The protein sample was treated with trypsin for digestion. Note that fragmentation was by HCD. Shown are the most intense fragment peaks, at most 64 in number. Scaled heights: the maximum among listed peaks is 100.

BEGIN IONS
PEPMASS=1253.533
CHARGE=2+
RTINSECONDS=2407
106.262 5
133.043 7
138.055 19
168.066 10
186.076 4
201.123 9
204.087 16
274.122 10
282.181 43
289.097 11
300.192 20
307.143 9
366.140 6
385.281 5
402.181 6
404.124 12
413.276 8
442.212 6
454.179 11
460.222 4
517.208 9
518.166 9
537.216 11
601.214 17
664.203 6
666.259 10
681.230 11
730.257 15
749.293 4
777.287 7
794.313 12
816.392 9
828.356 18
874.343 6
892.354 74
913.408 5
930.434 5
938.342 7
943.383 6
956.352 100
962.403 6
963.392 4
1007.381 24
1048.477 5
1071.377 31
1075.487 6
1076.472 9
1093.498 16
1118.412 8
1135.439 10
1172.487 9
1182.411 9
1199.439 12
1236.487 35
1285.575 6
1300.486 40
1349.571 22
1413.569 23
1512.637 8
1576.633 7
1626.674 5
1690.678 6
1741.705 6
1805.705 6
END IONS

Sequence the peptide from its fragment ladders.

With m/z 1253.533 and charge 2+, the precursor has a neutral mass of 2505.051 Da.

y ladder from the C-terminus, baseline water + proton = 19.018:
y2 307.143: +288.125 = a gap that may be C(+57.02) + K (this step gives no order)
y3 454.179: +147.036 = M(+15.99)
y4 601.214: +147.035 = M(+15.99)
y5 730.257: +129.043 = E
y7 956.352: +226.095 = a gap that may be E + P (this step gives no order)
y8 1071.377: +115.025 = D
y9 1199.439: +128.062 = Q
y10 1300.486: +101.047 = T
y11 1413.569: +113.083 = L/I
y12 1576.633: +163.064 = Y
y13 1690.678: +114.045 = N
y14 1805.705: +115.027 = D
Last y -> MH+ (whole peptide): 700.35 = a gap, left open

b series (read from the N-terminus; start 1.007, a proton):
b2 201.123: +200.116 = a gap that may be L/I + S, or T + V (this step gives no order)
b3 300.192: +99.069 = V
b4 413.276: +113.084 = L/I
b ion 816.392: +403.116 = a gap, left open
b ion 930.434: +114.042 = N
b ion 1093.498: +163.064 = Y

Joining the ladders at b 413.276 and y 1805.705: 288.09 = a gap that may be C(+57.02) + Q (this step gives no order)

What the steps support is <gap 200.116>VL<gap 288.09>DNYLTQD<gap 226.095>EM[+15.9949]M[+15.9949]<gap 288.125>; they leave the rest open. L is written for L/I.

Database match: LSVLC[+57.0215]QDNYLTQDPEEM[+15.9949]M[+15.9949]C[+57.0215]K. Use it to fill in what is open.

200.116: LS, 200.116 by calculation
288.09: C[+57.0215]Q, 288.089 by calculation
226.095: PE, 226.095 by calculation
288.125: C[+57.0215]K, 288.126 by calculation
Calculated mass 2505.053 Da; observed 2505.051 Da.

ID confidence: very strong, 99%
Ion assignments:
- 307.143: y2
- 454.179: y3
- 601.214: y4
- 730.257: y5
- 956.352: y7
- 1071.377: y8
- 1199.439: y9
- 1300.486: y10
- 1413.569: y11
- 1576.633: y12
- 1690.678: y13
- 1805.705: y14
- 201.123: b2
- 300.192: b3
- 413.276: b4
- 816.392: b7
- 930.434: b8
- 1093.498: b9
- 537.216: y4-CH4SO
- 666.259: y5-CH4SO
- 892.354: y7-CH4SO
- 938.342: y7-H2O
- 1007.381: y8-CH4SO
- 1135.439: y9-CH4SO
- 1182.411: y9-NH3
- 1236.487: y10-CH4SO
- 1349.571: y11-CH4SO
- 1512.637: y12-CH4SO
- 1626.674: y13-CH4SO
- 1741.705: y14-CH4SO
- 282.181: b3-H2O
- 913.408: b8-NH3
- 1075.487: b9-H2O
- 1076.472: b9-NH3
- 385.281: a4
- 274.122: internal-LC[+57.0215]
- 289.097: internal-C[+57.0215]Q
- 402.181: internal-LC[+57.0215]Q
- 404.124: internal-C[+57.0215]QD
- 460.222: internal-SVLC[+57.0215]
- 517.208: internal-LC[+57.0215]QD
- 518.166: internal-C[+57.0215]QDN
- 133.043: imm. C(cam)